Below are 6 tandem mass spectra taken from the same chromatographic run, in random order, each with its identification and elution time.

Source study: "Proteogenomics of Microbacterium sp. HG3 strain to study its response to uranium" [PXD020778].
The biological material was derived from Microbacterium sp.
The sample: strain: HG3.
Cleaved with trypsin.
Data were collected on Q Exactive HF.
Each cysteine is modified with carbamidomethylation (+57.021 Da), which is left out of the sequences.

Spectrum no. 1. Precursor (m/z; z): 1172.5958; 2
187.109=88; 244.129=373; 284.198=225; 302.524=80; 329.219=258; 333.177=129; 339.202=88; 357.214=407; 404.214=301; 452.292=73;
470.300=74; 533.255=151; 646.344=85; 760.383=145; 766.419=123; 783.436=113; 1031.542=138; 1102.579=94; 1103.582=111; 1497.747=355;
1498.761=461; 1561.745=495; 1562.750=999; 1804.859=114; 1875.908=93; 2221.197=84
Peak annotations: 187.109 b2; 244.129 b3; 284.198 int. GII; 329.219 a4; 333.177 y3; 339.202 b4-H2O; 357.214 b4; 404.214 y4; 452.292 b5-H2O; 470.300 b5; 533.255 y5; 646.344 y6; 760.383 y7; 766.419 b8-NH3; 783.436 b8; 1031.542 y10; 1102.579 y11; 1103.582 y11 13C; 1497.747 y15-CH4SO; 1498.761 y15-CH4SO 13C; 1561.745 y15
Sequences that fit: {"SVGIIANQPSQM[Oxidation]AGTLNIEAGEK": "99%"}
RT (min): 59.2

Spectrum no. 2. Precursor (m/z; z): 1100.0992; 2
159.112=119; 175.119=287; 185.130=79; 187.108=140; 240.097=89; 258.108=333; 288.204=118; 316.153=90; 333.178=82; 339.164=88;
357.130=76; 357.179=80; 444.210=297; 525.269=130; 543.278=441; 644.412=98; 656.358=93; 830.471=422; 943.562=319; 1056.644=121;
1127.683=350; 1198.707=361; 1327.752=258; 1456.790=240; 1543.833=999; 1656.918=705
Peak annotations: 159.112 a2; 175.119 y1; 185.130 int. AI; 187.108 b2; 240.097 int. EQ-H2O; 258.108 int. EQ; 288.204 y2; 316.153 b3; 339.164 int. VEQ-H2O; 357.179 int. VEQ; 444.210 b4; 525.269 b5-H2O; 543.278 b5; 644.412 y5; 656.358 b6; 830.471 y7; 943.562 y8; 1056.644 y9; 1127.683 y10; 1198.707 y11; 1327.752 y12; 1456.790 y13; 1543.833 y14; 1656.918 y15
Sequences that fit: {"SVEQVISEEAAIIGEKVELR": "99%"}
RT (min): 103.4

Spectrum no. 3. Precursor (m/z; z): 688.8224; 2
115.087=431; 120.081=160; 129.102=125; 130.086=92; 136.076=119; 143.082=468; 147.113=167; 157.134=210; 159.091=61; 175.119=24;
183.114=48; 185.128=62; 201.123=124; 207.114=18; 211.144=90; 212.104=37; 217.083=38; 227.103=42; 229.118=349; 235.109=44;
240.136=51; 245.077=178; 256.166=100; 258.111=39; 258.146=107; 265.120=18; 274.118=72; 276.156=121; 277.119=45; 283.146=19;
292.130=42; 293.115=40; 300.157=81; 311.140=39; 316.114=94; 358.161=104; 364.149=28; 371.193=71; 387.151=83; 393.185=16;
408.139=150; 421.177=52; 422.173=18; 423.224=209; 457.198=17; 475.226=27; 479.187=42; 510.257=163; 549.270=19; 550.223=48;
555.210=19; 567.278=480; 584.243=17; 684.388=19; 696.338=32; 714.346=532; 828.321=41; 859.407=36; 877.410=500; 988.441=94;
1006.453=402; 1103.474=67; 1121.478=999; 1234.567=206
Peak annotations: 115.087 a2; 120.081 imm F; 129.102 y1-H2O; 130.086 y1-NH3; 136.076 imm Y; 143.082 b2; 147.113 y1; 157.134 int. AI-CO; 185.128 int. AI; 201.123 int. ID-CO; 207.114 int. SF-CO; 217.083 int. DE-CO; 229.118 int. ID; 235.109 int. SF; 245.077 int. DE; 256.166 b3; 258.146 y2-H2O; 265.120 int. EY-CO; 274.118 int. FGS-H2O; 276.156 y2; 277.119 int. FE; 283.146 int. YF-CO; 292.130 int. FGS; 293.115 int. EY; 300.157 int. AID; 311.140 int. YF; 358.161 int. IDE; 364.149 int. SFE; 371.193 b4; 408.139 int. DEY; 423.224 y3; 510.257 y4; 549.270 y5-H2O; 555.210 int. DEYF; 567.278 y5; 696.338 y6-H2O; 714.346 y6; 859.407 y7-H2O; 877.410 y7; 988.441 y8-H2O; 1006.453 y8; 1103.474 y9-H2O; 1121.478 y9; 1234.567 y10
Sequences that fit: {"AAIDEYFGSFEK": "99%"}
RT (min): 77.5

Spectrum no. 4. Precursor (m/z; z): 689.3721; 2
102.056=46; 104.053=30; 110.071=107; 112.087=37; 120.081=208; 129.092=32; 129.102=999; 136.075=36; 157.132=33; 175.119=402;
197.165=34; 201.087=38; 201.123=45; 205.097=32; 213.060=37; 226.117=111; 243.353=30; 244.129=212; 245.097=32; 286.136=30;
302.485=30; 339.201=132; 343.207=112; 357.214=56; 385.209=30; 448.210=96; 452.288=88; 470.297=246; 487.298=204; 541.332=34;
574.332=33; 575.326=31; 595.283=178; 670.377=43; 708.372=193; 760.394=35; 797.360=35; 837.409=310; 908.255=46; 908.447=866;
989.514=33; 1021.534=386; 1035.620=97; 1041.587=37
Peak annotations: 102.056 imm E; 112.087 imm R-NH3; 120.081 imm F; 175.119 y1; 201.087 int. AE; 201.123 a2; 205.097 int. FG; 244.129 int. DK; 339.201 b3-H2O; 357.214 b3; 448.210 y4; 452.288 b4-H2O; 470.297 b4; 541.332 b5; 595.283 y5; 670.377 b6; 708.372 y6; 837.409 y7; 908.447 y8; 1021.534 y9
Sequences that fit: {"LDKLAEIFGSER": "99%"}
RT (min): 60.1

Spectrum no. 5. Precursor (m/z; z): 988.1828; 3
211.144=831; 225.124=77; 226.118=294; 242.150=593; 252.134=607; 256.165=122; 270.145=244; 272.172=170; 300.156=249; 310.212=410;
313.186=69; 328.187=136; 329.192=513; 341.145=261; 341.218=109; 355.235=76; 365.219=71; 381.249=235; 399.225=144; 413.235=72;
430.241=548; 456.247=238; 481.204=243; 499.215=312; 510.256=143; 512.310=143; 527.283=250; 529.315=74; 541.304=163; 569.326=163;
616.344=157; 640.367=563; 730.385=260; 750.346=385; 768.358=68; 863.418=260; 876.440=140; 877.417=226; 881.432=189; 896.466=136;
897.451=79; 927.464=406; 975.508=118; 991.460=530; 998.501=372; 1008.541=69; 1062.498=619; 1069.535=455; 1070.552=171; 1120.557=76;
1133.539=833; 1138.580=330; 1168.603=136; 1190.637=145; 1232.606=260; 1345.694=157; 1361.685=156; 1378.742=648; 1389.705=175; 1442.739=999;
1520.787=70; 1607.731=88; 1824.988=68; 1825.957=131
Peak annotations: 211.144 int. LP; 225.124 b2-NH3; 226.118 int. PQ; 242.150 b2; 252.134 int. TPA-H2O; 270.145 int. TPA; 272.172 y2; 300.156 y6-NH3++; 310.212 int. PLV; 328.187 int. VDL; 329.192 y3; 341.145 int. PQD; 341.218 b3; 355.235 int. LVAA; 381.249 int. PLVA; 399.225 int. VDLA; 430.241 y4; 456.247 b4; 499.215 int. PQDGT; 529.315 y5; 569.326 b5; 616.344 y6; 640.367 b6; 730.385 y7; 877.417 y8; 927.464 y9-CH4SO; 991.460 y9; 998.501 y10-CH4SO; 1062.498 y10; 1069.535 y11-CH4SO; 1120.557 b11-H2O; 1133.539 y11; 1138.580 b11; 1168.603 y12-CH4SO; 1232.606 y12; 1345.694 y13; 1378.742 y14-CH4SO; 1389.705 b14-H2O; 1442.739 y14; 1520.787 b15; 1824.988 y18
Sequences that fit: {"LQVDLAPQDGTPATLPLVAANM[Oxidation]NSVTGPR": "99%"}
RT (min): 90.3

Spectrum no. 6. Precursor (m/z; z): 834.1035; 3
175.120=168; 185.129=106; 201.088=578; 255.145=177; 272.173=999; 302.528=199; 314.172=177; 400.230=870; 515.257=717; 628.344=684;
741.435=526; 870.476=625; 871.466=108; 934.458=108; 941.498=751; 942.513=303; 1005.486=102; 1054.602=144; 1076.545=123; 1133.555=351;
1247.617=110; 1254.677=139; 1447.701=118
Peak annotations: 175.120 y1; 185.129 int. LA; 201.088 int. EA; 255.145 y2-NH3; 272.173 y2; 314.172 int. LAE; 400.230 y3; 515.257 y4; 628.344 y5; 741.435 y6; 870.476 y7; 934.458 b9; 941.498 y8; 1005.486 b10; 1054.602 y9; 1076.545 b11; 1133.555 b12; 1254.677 y11
Sequences that fit: {"LGFSELSEAAAGLAELAEILDQPR": "99%"}
RT (min): 158.8